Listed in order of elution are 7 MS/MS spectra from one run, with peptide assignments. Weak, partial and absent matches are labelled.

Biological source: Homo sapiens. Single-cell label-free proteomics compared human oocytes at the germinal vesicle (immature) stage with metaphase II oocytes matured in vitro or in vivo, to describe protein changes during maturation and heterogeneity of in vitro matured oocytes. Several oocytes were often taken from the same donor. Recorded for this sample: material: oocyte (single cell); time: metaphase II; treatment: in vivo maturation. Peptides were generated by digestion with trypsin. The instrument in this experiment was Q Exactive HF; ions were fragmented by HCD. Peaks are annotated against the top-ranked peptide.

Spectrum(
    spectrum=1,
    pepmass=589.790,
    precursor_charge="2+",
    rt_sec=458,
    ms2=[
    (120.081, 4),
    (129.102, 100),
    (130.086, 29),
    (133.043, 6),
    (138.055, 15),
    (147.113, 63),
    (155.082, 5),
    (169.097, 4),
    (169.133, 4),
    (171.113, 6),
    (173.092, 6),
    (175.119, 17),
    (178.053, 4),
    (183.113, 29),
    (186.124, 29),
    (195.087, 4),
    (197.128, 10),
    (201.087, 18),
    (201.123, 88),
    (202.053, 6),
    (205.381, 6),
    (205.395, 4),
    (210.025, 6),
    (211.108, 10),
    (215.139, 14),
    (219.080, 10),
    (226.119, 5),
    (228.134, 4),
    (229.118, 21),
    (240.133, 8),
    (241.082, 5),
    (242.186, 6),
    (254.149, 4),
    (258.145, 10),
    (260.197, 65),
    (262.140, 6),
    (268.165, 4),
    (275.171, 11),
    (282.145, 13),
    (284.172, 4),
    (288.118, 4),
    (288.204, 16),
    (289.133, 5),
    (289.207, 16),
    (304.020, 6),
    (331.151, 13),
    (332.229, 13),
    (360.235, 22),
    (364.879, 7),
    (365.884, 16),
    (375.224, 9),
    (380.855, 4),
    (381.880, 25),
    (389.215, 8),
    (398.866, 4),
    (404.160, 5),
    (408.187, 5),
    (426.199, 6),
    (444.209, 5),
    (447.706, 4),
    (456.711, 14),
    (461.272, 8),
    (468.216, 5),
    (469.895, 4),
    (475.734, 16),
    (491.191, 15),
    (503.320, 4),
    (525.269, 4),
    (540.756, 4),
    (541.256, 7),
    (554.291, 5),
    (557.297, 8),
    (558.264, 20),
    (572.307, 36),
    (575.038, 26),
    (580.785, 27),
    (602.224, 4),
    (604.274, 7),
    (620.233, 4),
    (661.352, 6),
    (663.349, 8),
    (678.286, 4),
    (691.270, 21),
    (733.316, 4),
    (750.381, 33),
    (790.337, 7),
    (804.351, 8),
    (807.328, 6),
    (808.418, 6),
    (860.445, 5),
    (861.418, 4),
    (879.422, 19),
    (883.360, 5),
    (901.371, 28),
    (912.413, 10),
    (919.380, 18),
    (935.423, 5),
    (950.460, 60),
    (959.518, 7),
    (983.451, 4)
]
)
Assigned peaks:
mz,ion
147.113,y1 +K
260.197,y2 +I
375.224,y3 +D
503.320,y4 +K
663.349,y5 +C(cam)
750.381,y6 +S
879.422,y7 +E
950.460,y8 +A
475.734,y8++
525.269,y9++ +V
229.118,b2 +EV
804.351,b7
919.380,b8 +D
129.102,y1-H2O
130.086,y1-NH3
242.186,y2-H2O
861.418,y7-H2O
211.108,b2-H2O
282.145,b3-H2O
901.371,b8-H2O
201.123,a2
580.785,p-H2O++
288.118,internal AES
404.160,internal C(cam)KD
491.191,internal SC(cam)KD
133.043,C(cam) immonium
Matches:
1. EVAESC(cam)KDIK	99%
Molecular formula: C48H83N13O19S
Intensity explained: 50%
Order taken from the database: none

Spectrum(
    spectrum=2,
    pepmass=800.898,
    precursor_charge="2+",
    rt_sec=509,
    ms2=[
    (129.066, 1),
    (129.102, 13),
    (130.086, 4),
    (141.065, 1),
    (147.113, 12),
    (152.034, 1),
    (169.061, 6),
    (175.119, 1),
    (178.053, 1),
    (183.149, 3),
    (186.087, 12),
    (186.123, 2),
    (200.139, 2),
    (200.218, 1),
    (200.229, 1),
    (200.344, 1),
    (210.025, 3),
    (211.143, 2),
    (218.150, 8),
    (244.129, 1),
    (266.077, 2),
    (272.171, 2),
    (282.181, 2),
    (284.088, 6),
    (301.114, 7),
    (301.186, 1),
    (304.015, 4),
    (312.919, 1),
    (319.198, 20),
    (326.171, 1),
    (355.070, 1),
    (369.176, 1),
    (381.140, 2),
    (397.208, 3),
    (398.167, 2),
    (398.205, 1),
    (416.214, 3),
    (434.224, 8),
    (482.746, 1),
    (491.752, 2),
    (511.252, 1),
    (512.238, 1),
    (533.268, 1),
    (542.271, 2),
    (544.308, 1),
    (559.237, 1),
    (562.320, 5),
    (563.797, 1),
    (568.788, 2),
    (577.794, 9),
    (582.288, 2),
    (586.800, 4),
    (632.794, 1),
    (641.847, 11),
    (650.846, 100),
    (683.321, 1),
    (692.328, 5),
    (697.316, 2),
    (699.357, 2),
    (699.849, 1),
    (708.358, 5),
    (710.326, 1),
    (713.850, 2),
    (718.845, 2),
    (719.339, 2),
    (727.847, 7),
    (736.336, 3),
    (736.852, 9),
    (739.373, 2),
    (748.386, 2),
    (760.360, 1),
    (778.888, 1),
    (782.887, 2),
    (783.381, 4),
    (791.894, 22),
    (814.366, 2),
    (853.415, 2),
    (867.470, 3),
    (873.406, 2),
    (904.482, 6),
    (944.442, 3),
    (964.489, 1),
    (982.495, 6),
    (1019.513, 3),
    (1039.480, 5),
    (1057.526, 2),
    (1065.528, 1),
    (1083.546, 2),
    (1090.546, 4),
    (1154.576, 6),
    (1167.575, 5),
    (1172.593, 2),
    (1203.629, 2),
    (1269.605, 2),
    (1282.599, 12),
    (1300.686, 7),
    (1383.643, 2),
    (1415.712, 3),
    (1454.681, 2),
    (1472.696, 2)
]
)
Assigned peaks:
mz,ion
147.113,y1 +K
218.150,y2 +A
319.198,y3 +T
434.224,y4 +D
562.320,y5 +K
748.386,y7 +GE
904.482,y8 +R
1019.513,y9 +D
1090.546,y10 +A
1203.629,y11 +L
1300.686,y12 +P
650.846,y12++
1415.712,y13 +D
708.358,y13++
186.087,b2 +GQ
301.114,b3 +D
398.167,b4 +P
511.252,b5 +L
582.288,b6 +A
697.316,b7 +D
853.415,b8 +R
1039.480,b10 +GE
1167.575,b11 +K
1282.599,b12 +D
1383.643,b13 +T
692.328,b13++
1454.681,b14 +A
727.847,b14++
129.102,y1-H2O
130.086,y1-NH3
200.139,y2-H2O
301.186,y3-H2O
416.214,y4-H2O
544.308,y5-H2O
641.847,y12-H2O++
699.357,y13-H2O++
699.849,y13-NH3++
169.061,b2-NH3
284.088,b3-NH3
381.140,b4-NH3
632.794,b12-H2O++
683.321,b13-H2O++
718.845,b14-H2O++
719.339,b14-NH3++
791.894,p-H2O++
183.149,internal PL-CO
211.143,internal PL
244.129,internal KD
282.181,internal PLA
326.171,internal DPL
397.208,internal DPLA
Matches:
1. GQDPLADRGEKDTAK	99%
Molecular formula: C65H109N21O26
Intensity explained: 75%
Order taken from the database: G1-Q2, G9-E10

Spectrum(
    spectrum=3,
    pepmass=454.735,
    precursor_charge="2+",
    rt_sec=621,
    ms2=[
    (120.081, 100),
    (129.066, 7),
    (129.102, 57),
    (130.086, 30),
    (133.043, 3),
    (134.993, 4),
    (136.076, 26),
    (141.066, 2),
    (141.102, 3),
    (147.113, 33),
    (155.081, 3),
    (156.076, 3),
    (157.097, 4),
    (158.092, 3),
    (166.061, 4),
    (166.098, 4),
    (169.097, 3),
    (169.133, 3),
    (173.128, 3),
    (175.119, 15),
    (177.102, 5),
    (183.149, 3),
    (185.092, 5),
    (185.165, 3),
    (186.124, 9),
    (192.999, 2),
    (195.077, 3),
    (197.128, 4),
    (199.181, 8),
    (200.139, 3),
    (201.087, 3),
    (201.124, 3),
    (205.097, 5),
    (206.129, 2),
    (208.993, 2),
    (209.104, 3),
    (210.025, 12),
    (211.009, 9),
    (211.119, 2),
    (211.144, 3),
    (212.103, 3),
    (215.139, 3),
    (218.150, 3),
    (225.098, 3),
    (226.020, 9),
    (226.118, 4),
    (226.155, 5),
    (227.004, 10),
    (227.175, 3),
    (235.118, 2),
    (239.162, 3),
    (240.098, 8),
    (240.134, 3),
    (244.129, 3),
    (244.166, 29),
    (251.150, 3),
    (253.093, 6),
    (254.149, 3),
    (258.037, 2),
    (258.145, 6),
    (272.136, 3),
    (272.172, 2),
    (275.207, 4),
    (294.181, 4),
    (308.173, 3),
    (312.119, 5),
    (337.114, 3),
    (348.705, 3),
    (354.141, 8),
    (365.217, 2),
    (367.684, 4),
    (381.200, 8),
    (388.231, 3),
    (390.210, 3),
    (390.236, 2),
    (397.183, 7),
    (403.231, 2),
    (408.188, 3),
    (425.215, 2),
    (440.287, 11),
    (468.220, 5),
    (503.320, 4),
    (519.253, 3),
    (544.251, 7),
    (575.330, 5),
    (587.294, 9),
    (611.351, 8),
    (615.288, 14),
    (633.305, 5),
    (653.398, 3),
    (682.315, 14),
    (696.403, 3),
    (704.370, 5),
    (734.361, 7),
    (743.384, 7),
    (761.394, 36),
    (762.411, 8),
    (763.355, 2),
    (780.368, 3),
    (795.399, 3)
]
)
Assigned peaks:
mz,ion
175.119,y1 +R
780.368,y6
390.210,b3 +KNF
519.253,b4 +E
633.305,b5 +N
734.361,b6 +T
158.092,y1-NH3
226.118,b2-NH3
615.288,b5-H2O
120.081,F immonium
Matches:
1. KNFENTR	75%

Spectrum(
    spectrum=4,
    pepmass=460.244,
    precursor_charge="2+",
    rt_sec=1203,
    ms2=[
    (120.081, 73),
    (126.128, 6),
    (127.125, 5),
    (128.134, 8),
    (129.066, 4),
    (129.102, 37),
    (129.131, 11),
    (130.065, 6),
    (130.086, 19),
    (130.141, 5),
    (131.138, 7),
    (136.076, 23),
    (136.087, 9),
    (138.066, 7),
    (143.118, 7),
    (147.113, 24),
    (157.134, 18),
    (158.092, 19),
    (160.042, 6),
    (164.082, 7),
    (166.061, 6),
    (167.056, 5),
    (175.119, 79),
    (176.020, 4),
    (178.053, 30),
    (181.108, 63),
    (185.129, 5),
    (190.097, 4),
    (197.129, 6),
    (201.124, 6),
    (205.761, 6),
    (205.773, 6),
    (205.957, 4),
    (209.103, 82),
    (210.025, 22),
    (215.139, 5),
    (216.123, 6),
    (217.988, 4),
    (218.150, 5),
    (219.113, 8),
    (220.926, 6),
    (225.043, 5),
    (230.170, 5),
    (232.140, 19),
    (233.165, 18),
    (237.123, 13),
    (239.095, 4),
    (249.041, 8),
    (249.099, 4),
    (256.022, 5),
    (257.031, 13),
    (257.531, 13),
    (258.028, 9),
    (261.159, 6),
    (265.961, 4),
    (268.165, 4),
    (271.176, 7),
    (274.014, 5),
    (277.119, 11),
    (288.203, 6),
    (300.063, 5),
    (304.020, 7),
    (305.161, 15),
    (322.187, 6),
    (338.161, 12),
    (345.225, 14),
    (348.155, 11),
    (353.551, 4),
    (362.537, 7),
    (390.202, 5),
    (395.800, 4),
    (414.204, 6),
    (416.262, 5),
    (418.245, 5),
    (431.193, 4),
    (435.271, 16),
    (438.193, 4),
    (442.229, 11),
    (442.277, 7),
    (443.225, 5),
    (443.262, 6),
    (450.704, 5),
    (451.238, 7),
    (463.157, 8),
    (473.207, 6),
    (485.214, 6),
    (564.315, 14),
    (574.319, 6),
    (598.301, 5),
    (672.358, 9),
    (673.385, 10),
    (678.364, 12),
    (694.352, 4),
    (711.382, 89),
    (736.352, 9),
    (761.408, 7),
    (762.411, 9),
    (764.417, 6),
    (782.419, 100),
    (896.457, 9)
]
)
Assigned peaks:
mz,ion
175.119,y1 +R
322.187,y2 +F
435.271,y3 +I
564.315,y4 +E
711.382,y5 +F
782.419,y6 +A
209.103,b2 +HA
485.214,b4 +FE
598.301,b5 +I
158.092,y1-NH3
305.161,y2-NH3
418.245,y3-NH3
694.352,y5-NH3
338.161,b3-H2O
181.108,a2
451.238,p-H2O++
219.113,internal AF
233.165,internal IF-CO
261.159,internal IF
277.119,internal FE
348.155,internal AFE
390.202,internal FEI
120.081,F immonium
Matches:
1. HAFEIFR	99%
Molecular formula: C44H62N12O10
Intensity explained: 50%
Order taken from the database: none

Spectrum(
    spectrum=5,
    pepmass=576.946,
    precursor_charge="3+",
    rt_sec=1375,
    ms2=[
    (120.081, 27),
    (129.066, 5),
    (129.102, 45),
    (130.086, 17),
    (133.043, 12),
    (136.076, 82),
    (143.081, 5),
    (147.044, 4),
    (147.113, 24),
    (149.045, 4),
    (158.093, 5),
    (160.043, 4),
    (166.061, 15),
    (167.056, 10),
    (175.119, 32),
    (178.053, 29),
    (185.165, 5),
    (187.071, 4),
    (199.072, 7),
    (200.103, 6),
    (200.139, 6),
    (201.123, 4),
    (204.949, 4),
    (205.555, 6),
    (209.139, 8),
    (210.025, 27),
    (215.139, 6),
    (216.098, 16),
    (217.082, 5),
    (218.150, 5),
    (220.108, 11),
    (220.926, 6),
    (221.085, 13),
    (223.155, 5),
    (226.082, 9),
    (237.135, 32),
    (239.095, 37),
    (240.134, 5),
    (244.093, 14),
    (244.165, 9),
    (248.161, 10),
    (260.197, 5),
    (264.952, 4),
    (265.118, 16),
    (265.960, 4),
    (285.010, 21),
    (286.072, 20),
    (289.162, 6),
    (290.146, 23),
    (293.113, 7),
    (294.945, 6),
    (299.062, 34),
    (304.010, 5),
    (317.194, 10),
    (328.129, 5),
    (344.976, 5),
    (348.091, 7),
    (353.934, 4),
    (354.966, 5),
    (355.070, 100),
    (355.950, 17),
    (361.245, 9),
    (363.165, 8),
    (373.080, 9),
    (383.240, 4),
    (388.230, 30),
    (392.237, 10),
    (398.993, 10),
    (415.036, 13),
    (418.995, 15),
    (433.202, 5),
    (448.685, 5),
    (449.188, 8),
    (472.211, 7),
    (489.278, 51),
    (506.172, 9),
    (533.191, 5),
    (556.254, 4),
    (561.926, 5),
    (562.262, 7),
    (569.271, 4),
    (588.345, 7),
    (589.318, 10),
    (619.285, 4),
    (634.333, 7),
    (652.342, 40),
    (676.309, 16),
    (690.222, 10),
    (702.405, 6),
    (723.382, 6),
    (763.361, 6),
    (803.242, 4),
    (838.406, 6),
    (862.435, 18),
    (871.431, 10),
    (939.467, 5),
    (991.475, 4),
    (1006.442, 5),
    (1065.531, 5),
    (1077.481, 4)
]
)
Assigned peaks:
mz,ion
175.119,y1 +R
317.194,y3 +AA
388.230,y4 +A
489.278,y5 +T
652.342,y6 +Y
723.382,y7 +A
838.406,y8 +D
1065.531,y10 +LN
244.093,b2 +NE
1006.442,b8
1077.481,b9 +A
158.093,y1-NH3
634.333,y6-H2O
226.082,b2-H2O
216.098,a2
136.076,Y immonium
Matches:
1. NEYKELNDAYTAAAR	99%
Molecular formula: C74H113N21O27
Intensity explained: 25%
Order taken from the database: N1-E2, Y3-E5, L6-N7
Probably co-isolated: YEC(cam)LAEEIK (2+), giving y1 147.113, y2 260.197, b2 293.113, y5 589.318, y6 702.405, y7 862.435, y8 991.475

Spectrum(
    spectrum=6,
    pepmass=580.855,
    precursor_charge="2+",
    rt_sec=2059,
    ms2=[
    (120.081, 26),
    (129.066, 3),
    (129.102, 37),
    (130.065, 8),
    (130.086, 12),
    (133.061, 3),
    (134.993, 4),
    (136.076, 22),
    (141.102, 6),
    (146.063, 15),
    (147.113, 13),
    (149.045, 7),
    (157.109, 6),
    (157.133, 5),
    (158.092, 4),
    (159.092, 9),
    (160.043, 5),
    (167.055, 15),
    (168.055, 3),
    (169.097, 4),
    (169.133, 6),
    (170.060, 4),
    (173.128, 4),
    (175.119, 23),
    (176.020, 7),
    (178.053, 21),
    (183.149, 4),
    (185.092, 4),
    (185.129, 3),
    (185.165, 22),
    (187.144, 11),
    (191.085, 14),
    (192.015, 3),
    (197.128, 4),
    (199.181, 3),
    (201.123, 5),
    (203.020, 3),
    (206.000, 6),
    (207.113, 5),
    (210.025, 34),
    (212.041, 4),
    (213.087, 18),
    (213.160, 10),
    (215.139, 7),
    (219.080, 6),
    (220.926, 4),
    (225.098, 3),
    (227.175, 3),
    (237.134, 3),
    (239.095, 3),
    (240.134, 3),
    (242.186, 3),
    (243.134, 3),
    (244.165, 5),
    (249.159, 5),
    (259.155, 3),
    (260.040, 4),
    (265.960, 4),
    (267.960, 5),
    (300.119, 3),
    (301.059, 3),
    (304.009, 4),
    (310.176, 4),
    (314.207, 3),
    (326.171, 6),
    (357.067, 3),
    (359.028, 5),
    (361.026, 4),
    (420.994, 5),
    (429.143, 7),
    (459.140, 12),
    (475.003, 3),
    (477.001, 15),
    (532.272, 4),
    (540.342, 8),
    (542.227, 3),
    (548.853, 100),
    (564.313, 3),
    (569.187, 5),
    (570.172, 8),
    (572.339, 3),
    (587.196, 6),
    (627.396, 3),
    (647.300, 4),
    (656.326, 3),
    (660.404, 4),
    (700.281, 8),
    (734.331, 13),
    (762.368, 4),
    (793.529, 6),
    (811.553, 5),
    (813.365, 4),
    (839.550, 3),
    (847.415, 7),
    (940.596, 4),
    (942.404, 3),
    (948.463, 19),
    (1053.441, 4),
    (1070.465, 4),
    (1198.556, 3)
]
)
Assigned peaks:
mz,ion
175.119,y1 +R
627.396,b5
314.207,b5++
839.550,b7 +LV
157.109,y1-H2O
158.092,y1-NH3
793.529,y7-CH4SO
940.596,y8-CH4SO
811.553,a7
548.853,p-CH4SO++
572.339,p-NH3++
120.081,F immonium
Matches:
1. RFPIILVM(ox)R	85%
Molecular formula: C54H93N15O11S
Intensity explained: 23%
Order taken from the database: R1-I5, L6-V7

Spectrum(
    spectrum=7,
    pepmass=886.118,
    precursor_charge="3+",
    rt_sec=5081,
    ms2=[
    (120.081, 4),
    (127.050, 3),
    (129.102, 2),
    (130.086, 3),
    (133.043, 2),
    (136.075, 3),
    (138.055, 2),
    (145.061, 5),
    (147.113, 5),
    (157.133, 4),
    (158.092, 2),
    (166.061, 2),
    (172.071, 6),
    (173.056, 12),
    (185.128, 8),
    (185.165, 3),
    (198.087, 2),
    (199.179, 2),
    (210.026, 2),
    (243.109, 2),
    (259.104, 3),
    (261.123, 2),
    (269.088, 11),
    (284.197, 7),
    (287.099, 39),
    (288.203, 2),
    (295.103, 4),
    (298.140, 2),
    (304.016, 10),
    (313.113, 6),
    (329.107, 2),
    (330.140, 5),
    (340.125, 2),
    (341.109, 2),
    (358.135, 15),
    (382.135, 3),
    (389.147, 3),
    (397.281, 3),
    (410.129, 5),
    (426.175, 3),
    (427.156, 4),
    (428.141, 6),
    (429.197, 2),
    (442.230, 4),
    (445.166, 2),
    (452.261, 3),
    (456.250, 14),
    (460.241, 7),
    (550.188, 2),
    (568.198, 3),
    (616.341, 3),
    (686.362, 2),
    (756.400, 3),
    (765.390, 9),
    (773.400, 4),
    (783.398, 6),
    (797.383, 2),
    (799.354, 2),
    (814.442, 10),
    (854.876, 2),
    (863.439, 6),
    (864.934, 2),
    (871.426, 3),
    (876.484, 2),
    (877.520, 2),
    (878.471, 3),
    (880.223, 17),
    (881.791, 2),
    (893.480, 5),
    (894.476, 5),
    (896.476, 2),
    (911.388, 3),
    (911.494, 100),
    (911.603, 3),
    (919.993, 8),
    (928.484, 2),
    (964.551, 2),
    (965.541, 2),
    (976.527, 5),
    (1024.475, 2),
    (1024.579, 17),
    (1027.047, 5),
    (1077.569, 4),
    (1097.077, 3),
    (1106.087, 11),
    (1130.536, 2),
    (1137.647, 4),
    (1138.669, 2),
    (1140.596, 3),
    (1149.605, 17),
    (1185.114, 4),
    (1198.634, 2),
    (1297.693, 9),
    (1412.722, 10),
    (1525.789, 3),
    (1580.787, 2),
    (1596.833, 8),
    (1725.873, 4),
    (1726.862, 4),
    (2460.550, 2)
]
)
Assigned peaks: no assignments
Matches: no peptide assigned